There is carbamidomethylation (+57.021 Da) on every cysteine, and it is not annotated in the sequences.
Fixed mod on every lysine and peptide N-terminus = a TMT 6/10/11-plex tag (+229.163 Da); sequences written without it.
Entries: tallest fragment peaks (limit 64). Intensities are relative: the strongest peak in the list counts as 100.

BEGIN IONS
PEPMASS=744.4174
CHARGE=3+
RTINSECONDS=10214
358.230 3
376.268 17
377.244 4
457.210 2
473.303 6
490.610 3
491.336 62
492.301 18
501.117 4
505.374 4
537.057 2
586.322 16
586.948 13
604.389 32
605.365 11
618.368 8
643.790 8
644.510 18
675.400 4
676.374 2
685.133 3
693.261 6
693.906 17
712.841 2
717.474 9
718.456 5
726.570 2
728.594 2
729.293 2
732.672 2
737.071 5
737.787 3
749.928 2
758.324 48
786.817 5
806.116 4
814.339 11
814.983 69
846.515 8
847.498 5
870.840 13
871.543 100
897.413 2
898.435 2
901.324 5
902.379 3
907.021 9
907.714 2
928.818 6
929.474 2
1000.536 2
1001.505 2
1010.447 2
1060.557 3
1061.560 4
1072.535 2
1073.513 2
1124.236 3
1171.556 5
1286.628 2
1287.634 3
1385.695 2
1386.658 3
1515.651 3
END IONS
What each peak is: y1 +K 376.268, y3 +ID 604.389, y4 +L 717.474, y5 +E 846.515, y6++ +V 473.303, b1 +Q 358.230, b3 +FL 618.368, b4 +G 675.400, b8 1072.535, b10 +VD 1286.628, b11 +V 1385.695
Likeliest peptide: QFLGPEGNVDVELIDK
Reliability: 90%
Alternative assignments: nothing close
Modified residues: only the fixed ones
Explained intensity: 15%
Protein match: Caspase recruitment domain-containing protein 8 (CARD8, Q9Y2G2)
Location: 160-175
Protein's organism: Homo sapiens
Precursor neutral mass: 2230.230 Da
Order taken from the database: F2-L3, P5-N8, V9-D10, I14-D15

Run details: Species: Homo sapiens. Sample details: run type: fraction series; strain: Jurkat; material: cells; health: T-cell acute lymphoblastic leukemia cell line; time: 4 hours; tmt channels: vehicle (DMSO) x3, ALV1 1 µM, ALV2 1 µM; fraction: 2. The protease here was trypsin. The measurements used Orbitrap Fusion Lumos as the mass spectrometer and CID for fragmentation.